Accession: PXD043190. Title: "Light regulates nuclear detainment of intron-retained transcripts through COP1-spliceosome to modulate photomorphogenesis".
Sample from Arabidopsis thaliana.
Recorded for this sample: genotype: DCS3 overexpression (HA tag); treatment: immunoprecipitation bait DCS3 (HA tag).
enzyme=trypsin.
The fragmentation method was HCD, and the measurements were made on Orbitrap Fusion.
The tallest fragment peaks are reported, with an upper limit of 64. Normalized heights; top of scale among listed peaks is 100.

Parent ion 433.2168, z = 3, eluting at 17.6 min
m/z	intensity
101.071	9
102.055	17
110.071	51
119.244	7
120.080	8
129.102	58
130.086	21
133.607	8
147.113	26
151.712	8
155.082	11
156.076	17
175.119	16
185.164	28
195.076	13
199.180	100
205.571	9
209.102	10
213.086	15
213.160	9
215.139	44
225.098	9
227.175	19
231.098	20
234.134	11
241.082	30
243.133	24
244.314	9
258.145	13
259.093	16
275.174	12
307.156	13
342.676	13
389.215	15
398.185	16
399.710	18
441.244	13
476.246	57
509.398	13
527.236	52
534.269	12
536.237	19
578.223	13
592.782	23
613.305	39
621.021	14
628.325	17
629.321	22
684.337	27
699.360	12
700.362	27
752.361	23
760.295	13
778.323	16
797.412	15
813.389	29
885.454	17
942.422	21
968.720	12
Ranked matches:
- LLEEEAHSNQK (99%)
Modifications: none | Chemical formula: C54H88N16O21 | Theoretical neutral mass: 1296.6310 Da | Explained intensity: 65% | Species: Arabidopsis thaliana
Marked peaks: 101.071 (imm(Q)), 102.055 (imm(E)), 110.071 (imm(H)), 129.102 (y1-18), 130.086 (y1-17), 147.113 (y1), 199.180 (a2), 209.102 (int. AH), 215.139 (int. LE-28), 225.098 (int. HS), 227.175 (b2), 231.098 (int. EE-28), 241.082 (int. EE-18), 243.133 (int. LE), 258.145 (y2-17), 259.093 (int. EE), 275.174 (y2), 307.156 (y5(2+)), 342.676 (y6(2+)), 389.215 (y3), 398.185 (y7-18(2+)), 476.246 (y4), 527.236 (y9-18(2+)), 536.237 (y9(2+)), 592.782 (y10(2+)), 613.305 (y5), 684.337 (y6), 813.389 (y7), 942.422 (y8)